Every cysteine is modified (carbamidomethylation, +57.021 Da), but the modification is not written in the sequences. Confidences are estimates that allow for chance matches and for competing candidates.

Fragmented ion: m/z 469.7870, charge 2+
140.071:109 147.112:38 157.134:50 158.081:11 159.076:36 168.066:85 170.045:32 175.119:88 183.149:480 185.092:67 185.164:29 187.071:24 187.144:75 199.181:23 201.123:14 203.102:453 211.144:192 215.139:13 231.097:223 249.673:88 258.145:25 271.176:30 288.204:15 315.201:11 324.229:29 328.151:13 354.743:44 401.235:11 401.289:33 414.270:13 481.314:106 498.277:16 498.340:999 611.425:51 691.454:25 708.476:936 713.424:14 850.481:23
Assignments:
y1 175.119
y2 288.204
y3 401.289
y4 498.340
y4++ 249.673
y5 611.425
y6 708.476
y6++ 354.743
b2 231.097
b3 328.151
y2-NH3 271.176
y4-NH3 481.314
y6-NH3 691.454
a2 203.102
internal-PI-CO 183.149
internal-PI 211.144
internal-IPL 324.229
What it could be:
1) TEPIPLLR (99%)
Modified residues: none | Chemical formula: C43H75N11O12 | Calculated monoisotopic mass: 937.5597 Da | Mass error: -0.2 ppm | Matched intensity: 84% | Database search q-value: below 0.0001 | Protein match: UgpQ protein (ugpQ, Q6MJG0) | Organism: Bdellovibrio bacteriovorus | Precursor neutral mass: 937.559 Da | Order not fixed by the main ion series: T1-E2

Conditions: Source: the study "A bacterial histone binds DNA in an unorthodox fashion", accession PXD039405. Whole cell extracts or sucrose-gradient fractions digested with LysC/trypsin (iST PreOmics kit); nano-LC C18 with DMSO/formic acid gradients; data-dependent positive mode on Q Exactive (HCD) or LTQ Orbitrap Velos (CID); MaxQuant label-free quantification. Sample conditions: organism: Bdellovibrio bacteriovorus; material: cells; extract: whole cell extract; method: Q Exactive, HCD, 120 min gradient. The digest was prepared with trypsin. Fragment ions were generated by HCD.